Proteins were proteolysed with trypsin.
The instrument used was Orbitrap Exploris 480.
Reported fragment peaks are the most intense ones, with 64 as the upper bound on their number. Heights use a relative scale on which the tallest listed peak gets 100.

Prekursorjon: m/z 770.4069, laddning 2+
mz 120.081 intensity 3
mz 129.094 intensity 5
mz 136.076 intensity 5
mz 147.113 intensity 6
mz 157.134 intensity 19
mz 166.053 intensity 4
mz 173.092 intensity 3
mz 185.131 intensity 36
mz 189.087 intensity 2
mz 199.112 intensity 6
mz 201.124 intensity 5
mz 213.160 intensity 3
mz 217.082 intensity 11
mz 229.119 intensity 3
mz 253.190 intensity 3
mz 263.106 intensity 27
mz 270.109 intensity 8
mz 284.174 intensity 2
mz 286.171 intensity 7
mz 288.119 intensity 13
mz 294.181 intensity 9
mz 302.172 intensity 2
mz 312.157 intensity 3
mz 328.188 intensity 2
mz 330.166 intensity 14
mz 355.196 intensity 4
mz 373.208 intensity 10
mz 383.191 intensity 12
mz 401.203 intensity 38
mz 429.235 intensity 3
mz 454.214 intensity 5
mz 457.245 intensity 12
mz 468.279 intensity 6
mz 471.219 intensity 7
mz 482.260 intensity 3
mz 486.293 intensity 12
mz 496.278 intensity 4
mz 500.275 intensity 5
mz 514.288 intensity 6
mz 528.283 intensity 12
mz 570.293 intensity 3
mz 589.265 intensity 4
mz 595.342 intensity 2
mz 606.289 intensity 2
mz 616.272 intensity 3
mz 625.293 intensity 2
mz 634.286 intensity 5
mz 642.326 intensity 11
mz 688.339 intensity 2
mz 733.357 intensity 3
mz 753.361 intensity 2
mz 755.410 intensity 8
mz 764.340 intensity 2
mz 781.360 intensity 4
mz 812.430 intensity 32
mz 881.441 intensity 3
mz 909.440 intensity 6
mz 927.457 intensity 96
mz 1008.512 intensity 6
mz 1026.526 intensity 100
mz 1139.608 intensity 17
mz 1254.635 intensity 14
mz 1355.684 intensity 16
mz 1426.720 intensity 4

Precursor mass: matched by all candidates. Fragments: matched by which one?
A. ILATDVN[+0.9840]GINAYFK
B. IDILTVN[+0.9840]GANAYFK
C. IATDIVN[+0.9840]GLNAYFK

Choose C, IATDIVN[+0.9840]GLNAYFK.

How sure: 99%
Interpreted peaks: imm(F) = 120.08, imm(Y) = 136.08, y1 = 147.11, a2 = 157.13, AT internal = 173.09, b2 = 185.13, TD-CO internal = 189.09, DI-CO internal = 201.12, IV internal = 213.16, TD internal = 217.08, DI internal = 229.12, ATD-H2O internal = 270.11, ATD internal = 288.12, y2 = 294.18, TDI-H2O internal = 312.16, DIV internal = 328.19, TDI internal = 330.17, a4 = 373.21, b4-H2O = 383.19, b4 = 401.20, TDIV internal = 429.24, y3 = 457.25, a5 = 486.29, b5-H2O = 496.28, b5 = 514.29, y4 = 528.28, b6-H2O = 595.34, y5-NH3 = 625.29, y5 = 642.33, y6 = 755.41, y7 = 812.43, y8 = 927.46, y9 = 1026.53, y10 = 1139.61, y11 = 1254.64, y12 = 1355.68, y13 = 1426.72